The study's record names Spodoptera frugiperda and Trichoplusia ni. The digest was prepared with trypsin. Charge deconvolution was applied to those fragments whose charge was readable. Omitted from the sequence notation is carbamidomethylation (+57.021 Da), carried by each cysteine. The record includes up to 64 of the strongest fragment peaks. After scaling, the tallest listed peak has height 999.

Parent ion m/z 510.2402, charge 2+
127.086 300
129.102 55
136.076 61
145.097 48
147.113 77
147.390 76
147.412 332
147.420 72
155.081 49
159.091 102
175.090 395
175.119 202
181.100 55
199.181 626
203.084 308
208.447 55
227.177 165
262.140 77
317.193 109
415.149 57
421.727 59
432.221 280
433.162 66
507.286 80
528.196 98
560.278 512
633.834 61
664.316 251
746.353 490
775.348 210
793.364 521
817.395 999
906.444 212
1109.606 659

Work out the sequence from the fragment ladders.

The precursor, m/z 510.2402 with charge state 2+, has neutral mass 1018.466 Da.

The y-ion series, read from the C-terminus, with a start of 19.018 (water plus a proton):
y1 175.119: +156.101 = R
y3 317.193: +142.074 = tentatively A + A
y4 432.221: +115.028 = D
y5 560.278: +128.057 = Q
y6 746.353: +186.075 = W
y7 817.395: +71.042 = A
Gap from the last y ion to MH+: 202.08 = a gap (could be A + M, or D + S, or T + T, in either order)

Combined: <gap 202.08>AWQD<gap 142.074>R. These steps give only the mass of each gap.

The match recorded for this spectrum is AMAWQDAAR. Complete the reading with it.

202.08 Da is AM, whose residues add up to 202.078.
142.074 Da is AA, whose residues add up to 142.074.
Its calculated mass is 1018.465 Da, and the precursor gives 1018.466.

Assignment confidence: secure
Explained peaks: 159.091 (imm W); 175.090 (a2); 175.119 (y1); 203.084 (b2); 317.193 (y3); 432.221 (y4); 560.278 (y5); 746.353 (y6); 817.395 (y7)